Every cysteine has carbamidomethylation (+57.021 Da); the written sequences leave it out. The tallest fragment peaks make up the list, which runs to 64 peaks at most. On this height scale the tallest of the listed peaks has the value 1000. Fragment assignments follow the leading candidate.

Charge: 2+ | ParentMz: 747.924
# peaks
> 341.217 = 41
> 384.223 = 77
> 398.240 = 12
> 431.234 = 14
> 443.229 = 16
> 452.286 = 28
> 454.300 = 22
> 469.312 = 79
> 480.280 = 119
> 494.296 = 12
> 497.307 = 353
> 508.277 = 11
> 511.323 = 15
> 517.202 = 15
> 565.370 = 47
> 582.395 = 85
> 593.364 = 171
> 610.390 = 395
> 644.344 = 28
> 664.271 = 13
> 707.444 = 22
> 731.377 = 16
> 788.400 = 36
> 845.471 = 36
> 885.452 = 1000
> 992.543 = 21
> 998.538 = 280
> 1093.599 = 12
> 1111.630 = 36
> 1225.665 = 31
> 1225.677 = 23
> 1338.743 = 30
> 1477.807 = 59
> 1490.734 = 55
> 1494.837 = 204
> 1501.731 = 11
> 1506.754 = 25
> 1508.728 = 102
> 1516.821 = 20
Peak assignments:
341.217  int. INI
384.223  b4
431.234  y4
443.229  y10^2+
454.300  int. INII
469.312  a5
480.280  b5-NH3
497.307  b5
582.395  a6
593.364  b6-NH3
610.390  b6
644.344  y7
707.444  b7
731.377  y8
788.400  y9
885.452  y10
998.538  y11
1093.599  y12-H2O
1111.630  y12
1225.665  y13
1338.743  y14
1494.837  prec
Ranking:
  GVINIIPGSGGVAGQR (secure, 99%)
Chemical formula: C64H111N21O20
Monoisotopic mass: 1493.8314 Da
Matched intensity: 86%
Bond coverage: 9 of 15
From protein: Mitochondrial 10-formyltetrahydrofolate dehydrogenase (Aldh1l2, Q8K009)
Protein positions: 642-657
Precursor neutral mass: 1493.833 Da
Order not fixed by the main ion series: G1-V2, G10-V12, A13-R16

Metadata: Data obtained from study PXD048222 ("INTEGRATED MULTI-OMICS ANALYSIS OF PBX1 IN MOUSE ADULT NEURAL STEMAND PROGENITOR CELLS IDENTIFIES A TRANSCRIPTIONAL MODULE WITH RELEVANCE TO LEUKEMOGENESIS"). Source species: Mus musculus. The proteins had been digested by trypsin. Which instrument? timsTOF Pro 2. Fragment peaks have been charge-reduced to 1+ wherever their charge could be determined.